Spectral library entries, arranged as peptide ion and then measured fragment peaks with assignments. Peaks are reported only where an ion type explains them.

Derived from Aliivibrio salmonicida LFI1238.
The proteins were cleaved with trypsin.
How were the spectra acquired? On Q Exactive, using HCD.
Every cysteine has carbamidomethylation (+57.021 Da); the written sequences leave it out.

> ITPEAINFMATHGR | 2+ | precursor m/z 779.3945
110.072 ... 13 "imm H"
120.081 ... 10 "imm F"
157.134 ... 14 "internal-AI-CO"
171.113 ... 7 "internal-TP-CO"
173.092 ... 3 "internal-AT"
175.119 ... 17 "y1"
181.097 ... 2 "internal-TP-H2O"
185.129 ... 6 "internal-AI"
187.144 ... 40 "a2"
195.088 ... 3 "internal-HG"
197.128 ... 3 "b2-H2O"
199.108 ... 41 "internal-TP"
201.087 ... 3 "internal-EA"
209.092 ... 2 "internal-PE-H2O"
215.139 ... 19 "b2"
227.103 ... 74 "internal-PE"
228.135 ... 11 "internal-IN"
232.140 ... 18 "y2"
262.119 ... 2 "internal-NF"
298.140 ... 89 "internal-PEA"
299.172 ... 3 "internal-AIN"
328.150 ... 6 "internal-TPE"
369.198 ... 17 "y3"
399.187 ... 8 "internal-TPEA"
411.224 ... 15 "internal-PEAI"
446.239 ... 2 "internal-AINF"
470.247 ... 16 "y4"
494.263 ... 3 "b5-H2O"
512.271 ... 6 "b5"
523.765 ... 3 "y9 2+"
524.262 ... 3 "y5-NH3"
525.267 ... 6 "internal-PEAIN"
541.284 ... 32 "y5"
559.284 ... 15 "y10 2+"
623.803 ... 5 "y11 2+"
672.327 ... 100 "y6"
722.853 ... 8 "y13 2+"
819.392 ... 41 "y7"
916.416 ... 6 "y8-NH3"
933.435 ... 83 "y8"
1046.519 ... 35 "y9"
1117.555 ... 31 "y10"
1246.602 ... 12 "y11"
1343.654 ... 24 "y12"
Confidence in the match: 99%

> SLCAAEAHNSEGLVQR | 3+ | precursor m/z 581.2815
133.043 ... 24 "imm C(cam)"
173.092 ... 3 "internal-AE-CO"
173.129 ... 100 "a2"
175.119 ... 20 "y1"
201.087 ... 3 "internal-AE"
201.124 ... 20 "b2"
204.080 ... 11 "internal-CA-CO"
209.104 ... 6 "internal-AH"
232.075 ... 11 "internal-CA"
252.109 ... 4 "internal-HN"
272.124 ... 3 "internal-AAE"
274.122 ... 2 "internal-LC"
286.151 ... 2 "y2-NH3"
303.112 ... 11 "internal-CAA"
303.177 ... 4 "y2"
323.146 ... 2 "internal-AHN"
361.154 ... 3 "b3"
402.246 ... 3 "y3"
432.154 ... 2 "internal-CAAE"
520.268 ... 13 "y9 2+"
555.786 ... 6 "y10 2+"
572.351 ... 13 "y5"
611.303 ... 2 "y11-H2O 2+"
611.803 ... 3 "y11-H2O 2+ 13C"
647.313 ... 3 "y12-NH3 2+"
655.825 ... 14 "y12 2+"
691.346 ... 10 "y13 2+"
691.845 ... 16 "y13 2+ 13C"
701.392 ... 2 "y6"
762.848 ... 6 "y14-NH3 2+"
771.359 ... 22 "y14 2+"
788.427 ... 11 "y7"
902.470 ... 17 "y8"
1039.527 ... 9 "y9"
1110.566 ... 7 "y10"
1239.616 ... 4 "y11"
Confidence in the match: 99%

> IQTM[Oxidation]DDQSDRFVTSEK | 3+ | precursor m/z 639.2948
147.113 ... 96 "y1"
214.155 ... 9 "a2"
225.123 ... 54 "b2-NH3"
242.150 ... 79 "b2"
258.145 ... 55 "y2-H2O"
276.156 ... 45 "y2"
343.198 ... 8 "b3"
363.187 ... 39 "y3"
464.236 ... 45 "y4"
479.145 ... 9 "internal-TM[Oxidation]DD"
534.768 ... 16 "y9 2+"
598.797 ... 47 "y10 2+"
647.306 ... 7 "y11-H2O 2+"
656.313 ... 55 "y11 2+"
704.819 ... 7 "y12-H2O 2+"
713.826 ... 44 "y12 2+"
755.343 ... 19 "y13-CH4SO 2+"
787.347 ... 19 "y13 2+"
787.845 ... 27 "y13 2+ 13C"
805.867 ... 100 "y14-CH4SO 2+"
828.860 ... 19 "y14-H2O 2+"
837.868 ... 100 "y14 2+"
866.474 ... 25 "y7"
893.386 ... 37 "y15-NH3 2+"
1426.645 ... 7 "y12"
Confidence in the match: 99%

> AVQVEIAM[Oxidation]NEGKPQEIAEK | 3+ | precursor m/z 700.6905
147.113 ... 31 "y1"
171.113 ... 59 "b2"
258.144 ... 19 "y2-H2O"
276.155 ... 16 "y2"
299.171 ... 90 "b3"
314.171 ... 11 "internal-EIA"
339.166 ... 15 "internal-QVE-H2O"
347.193 ... 49 "y3"
355.160 ... 21 "internal-PQE"
357.177 ... 15 "internal-QVE"
398.240 ... 9 "b4"
460.276 ... 19 "y4"
468.246 ... 11 "internal-PQEI"
483.256 ... 17 "internal-KPQE"
527.283 ... 9 "b5"
663.340 ... 16 "y12-CH4SO 2+"
694.375 ... 9 "b7-NH3"
695.338 ... 22 "y12 2+"
698.857 ... 22 "y13-CH4SO 2+"
730.856 ... 44 "y13 2+"
755.397 ... 15 "y14-CH4SO 2+"
787.399 ... 26 "y14 2+"
814.430 ... 100 "y7"
819.918 ... 18 "y15-CH4SO 2+"
842.916 ... 9 "y15-H2O 2+"
843.416 ... 12 "y15-H2O 2+ 13C"
851.917 ... 23 "y15 2+"
852.419 ... 27 "y15 2+ 13C"
869.452 ... 11 "y16-CH4SO 2+"
869.954 ... 20 "y16-CH4SO 2+ 13C"
901.452 ... 23 "y16 2+"
956.970 ... 14 "y17-NH3 2+"
999.547 ... 26 "y9"
1128.589 ... 13 "y10"
1242.629 ... 14 "y11"
Confidence in the match: 99%

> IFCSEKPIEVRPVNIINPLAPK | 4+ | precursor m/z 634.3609
226.155 ... 19 "y2-H2O"
233.165 ... 61 "a2"
244.165 ... 100 "y2"
261.160 ... 18 "b2"
263.174 ... 4 "y5 2+"
282.181 ... 9 "internal-PLA"
297.192 ... 6 "y3-H2O"
315.203 ... 24 "y3"
325.187 ... 9 "internal-INP"
359.102 ... 13 "internal-CSE-H2O"
377.112 ... 11 "internal-CSE"
396.224 ... 10 "internal-NPLA"
421.190 ... 6 "b3"
505.207 ... 4 "internal-CSEK"
524.182 ... 3 "internal-FCSE"
525.340 ... 17 "y5"
639.383 ... 14 "y6"
715.945 ... 10 "y13 2+"
752.464 ... 3 "y7"
758.759 ... 17 "y20 3+"
759.093 ... 27 "y20 3+ 13C"
780.468 ... 4 "y14 2+"
780.967 ... 5 "y14 2+ 13C"
807.782 ... 11 "y21 3+"
835.440 ... 33 "b14 2+"
837.011 ... 3 "y15 2+"
885.535 ... 31 "y16 2+"
891.983 ... 12 "b15 2+"
1005.540 ... 3 "b17 2+"
Confidence in the match: 99%

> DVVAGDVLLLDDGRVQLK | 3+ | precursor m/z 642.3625
143.118 ... 6 "internal-VA-CO"
147.113 ... 6 "y1"
171.113 ... 9 "internal-VA"
185.165 ... 3 "internal-VL-CO"
187.108 ... 100 "a2"
199.180 ... 5 "internal-LL-CO"
213.160 ... 5 "internal-VL"
215.102 ... 54 "b2"
227.175 ... 3 "internal-LL"
228.134 ... 3 "internal-VQ"
242.186 ... 2 "y2-H2O"
244.093 ... 13 "internal-AGD"
260.197 ... 6 "y2"
272.124 ... 11 "internal-GDV"
314.171 ... 13 "b3"
326.243 ... 2 "internal-VLL"
328.186 ... 2 "internal-DVL"
343.161 ... 16 "internal-VAGD"
357.212 ... 3 "a4"
371.228 ... 1 "y3-NH3"
385.208 ... 7 "b4"
414.234 ... 3 "a5"
442.229 ... 2 "b5"
470.298 ... 2 "y4-NH3"
487.323 ... 2 "y4"
522.295 ... 3 "y9 2+"
578.838 ... 6 "y10 2+"
635.380 ... 7 "y11 2+"
684.913 ... 5 "y12 2+"
700.445 ... 12 "y6"
742.427 ... 1 "y13 2+"
770.937 ... 9 "y14 2+"
797.461 ... 1 "y7-H2O"
806.456 ... 12 "y15 2+"
815.472 ... 12 "y7"
855.989 ... 6 "y16 2+"
912.488 ... 2 "y8-H2O"
913.478 ... 2 "y8-NH3"
930.499 ... 18 "y8"
1025.571 ... 2 "y9-H2O"
1026.565 ... 2 "y9-NH3"
1043.583 ... 25 "y9"
1156.668 ... 17 "y10"
1269.751 ... 9 "y11"
Confidence in the match: 99%